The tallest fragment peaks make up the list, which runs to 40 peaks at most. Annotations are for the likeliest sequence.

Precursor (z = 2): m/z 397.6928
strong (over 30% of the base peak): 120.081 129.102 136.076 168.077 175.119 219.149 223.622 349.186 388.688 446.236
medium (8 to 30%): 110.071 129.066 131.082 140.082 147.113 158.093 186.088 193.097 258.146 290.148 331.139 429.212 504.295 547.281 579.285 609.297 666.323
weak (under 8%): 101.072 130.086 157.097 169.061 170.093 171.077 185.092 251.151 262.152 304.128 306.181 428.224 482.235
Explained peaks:
a1 101.072
Y immonium 136.076
PS-CO internal 157.097
a2 158.093
b2-H2O 168.077
b2-NH3 169.061
y1 175.119
PS internal 185.092
b2 186.088
y4 2+ 223.622
y2 262.152
b3-H2O 331.139
y3 349.186
precursor-H2O 2+ 388.688
y4-H2O 428.224
y4-NH3 429.212
y4 446.236
y5 609.297
y6 666.323
Hits:
* QGYPSSR (0.99)
Mods: none
Explained intensity: 61%
Backbone bonds with an ion: 6 of 6
Protein match: Cytosolic beta-glucosidase (GBA3, Q9H227)
Location: 279-285
Taxon: Homo sapiens
Order not shown by the fragments: none

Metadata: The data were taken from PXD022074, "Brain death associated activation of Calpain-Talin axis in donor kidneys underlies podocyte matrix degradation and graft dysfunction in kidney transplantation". The sample originates from Homo sapiens. Experimental condition: run type: fraction series; material: kidney cortex biopsy, pooled; fraction: gel slice 13. Proteolysis was carried out with trypsin. Data were collected on Q Exactive HF.